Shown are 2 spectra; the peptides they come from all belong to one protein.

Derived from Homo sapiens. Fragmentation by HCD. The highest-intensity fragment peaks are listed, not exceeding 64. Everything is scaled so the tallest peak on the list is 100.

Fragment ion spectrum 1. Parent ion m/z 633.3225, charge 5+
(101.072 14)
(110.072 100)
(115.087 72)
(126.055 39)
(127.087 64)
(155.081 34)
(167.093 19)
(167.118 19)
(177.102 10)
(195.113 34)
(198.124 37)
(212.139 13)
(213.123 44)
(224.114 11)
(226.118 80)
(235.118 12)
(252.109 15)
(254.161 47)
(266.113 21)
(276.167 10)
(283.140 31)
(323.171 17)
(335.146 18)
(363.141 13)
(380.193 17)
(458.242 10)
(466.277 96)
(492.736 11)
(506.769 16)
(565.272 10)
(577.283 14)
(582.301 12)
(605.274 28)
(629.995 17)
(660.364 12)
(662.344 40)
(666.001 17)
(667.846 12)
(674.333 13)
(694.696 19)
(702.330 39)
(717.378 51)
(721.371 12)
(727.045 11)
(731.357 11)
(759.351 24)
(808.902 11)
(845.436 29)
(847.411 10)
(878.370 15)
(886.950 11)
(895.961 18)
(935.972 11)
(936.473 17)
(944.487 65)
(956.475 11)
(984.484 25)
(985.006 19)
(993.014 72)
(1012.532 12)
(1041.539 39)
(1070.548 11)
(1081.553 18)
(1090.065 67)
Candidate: PQGPPQQGGHPPPPQGRPQGPPQQGGHPRPP
Posterior probability: 0.99
Alternatives: none
Peak assignments: 101.072 = immonium Q | 110.072 = immonium H | 127.087 = internal GP-CO | 155.081 = internal GP | 195.113 = y2-H2O | 198.124 = a2 | 213.123 = y2 | 226.118 = b2 | 235.118 = internal HP | 252.109 = internal GGH | 254.161 = internal RP | 266.113 = b3-NH3 | 283.140 = b3 | 323.171 = internal PPQ | 380.193 = b4 | 466.277 = y4 | 492.736 = b10++ | 565.272 = internal PPQQGG | 629.995 = y18+++ | 660.364 = y6 | 662.344 = y19+++ | 666.001 = b20+++ | 694.696 = y20+++ | 717.378 = y7 | 727.045 = y21+++ | 845.436 = y8 | 847.411 = b9 | 895.961 = y17++ | 935.972 = y18-NH3++ | 936.473 = y18-NH3++ 13C | 944.487 = y18++ | 956.475 = y9-NH3 | 993.014 = y19++ | 1041.539 = y20++ | 1070.548 = y10 | 1081.553 = y21-NH3++ | 1090.065 = y21++

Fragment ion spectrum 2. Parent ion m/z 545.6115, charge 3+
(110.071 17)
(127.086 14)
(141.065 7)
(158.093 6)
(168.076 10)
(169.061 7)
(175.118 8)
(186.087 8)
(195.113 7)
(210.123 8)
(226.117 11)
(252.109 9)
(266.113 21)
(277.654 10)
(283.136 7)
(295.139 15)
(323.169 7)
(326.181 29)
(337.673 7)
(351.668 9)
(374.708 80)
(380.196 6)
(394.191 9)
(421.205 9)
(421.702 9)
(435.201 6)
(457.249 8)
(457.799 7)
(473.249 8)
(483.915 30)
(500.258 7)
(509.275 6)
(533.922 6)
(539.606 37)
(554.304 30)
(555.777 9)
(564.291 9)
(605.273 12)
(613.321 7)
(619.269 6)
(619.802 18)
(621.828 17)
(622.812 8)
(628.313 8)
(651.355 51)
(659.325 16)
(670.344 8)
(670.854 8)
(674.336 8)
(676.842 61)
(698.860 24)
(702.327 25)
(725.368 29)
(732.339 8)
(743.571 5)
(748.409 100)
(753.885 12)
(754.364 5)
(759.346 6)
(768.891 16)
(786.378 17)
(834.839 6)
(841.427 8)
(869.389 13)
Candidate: QGPPQQGGHPPPPQGR
Posterior probability: 0.99
Alternatives: none
Peak assignments: 110.071 = immonium H | 158.093 = a2 | 168.076 = b2-H2O | 169.061 = b2-NH3 | 175.118 = y1 | 186.087 = b2 | 195.113 = internal PP | 226.117 = internal PQ | 252.109 = internal GGH | 266.113 = b3-NH3 | 277.654 = y5++ | 283.136 = b3 | 323.169 = internal PPQ | 326.181 = y6++ | 374.708 = y7++ | 380.196 = b4 | 435.201 = b9-H2O++ | 457.249 = y4 | 483.915 = y14+++ | 500.258 = y10++ | 539.606 = precursor-H2O+++ | 554.304 = y5 | 555.777 = y11-NH3++ | 564.291 = y11++ | 605.273 = internal PQQGGH | 619.802 = y12-NH3++ | 628.313 = y12++ | 651.355 = y6 | 676.842 = y13++ | 725.368 = y14++ | 732.339 = b8-H2O | 748.409 = y7 | 753.885 = y15++ | 869.389 = b9-H2O

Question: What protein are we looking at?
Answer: Salivary acidic proline-rich phosphoprotein 1/2 (PRH1, P02810).

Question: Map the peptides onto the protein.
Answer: PQGPPQQGGHPPPPQGRPQGPPQQGGHPRPP (91-121), QGPPQQGGHPPPPQGR (92-107).

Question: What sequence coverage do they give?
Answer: 31 of 166 amino acid residues (19%).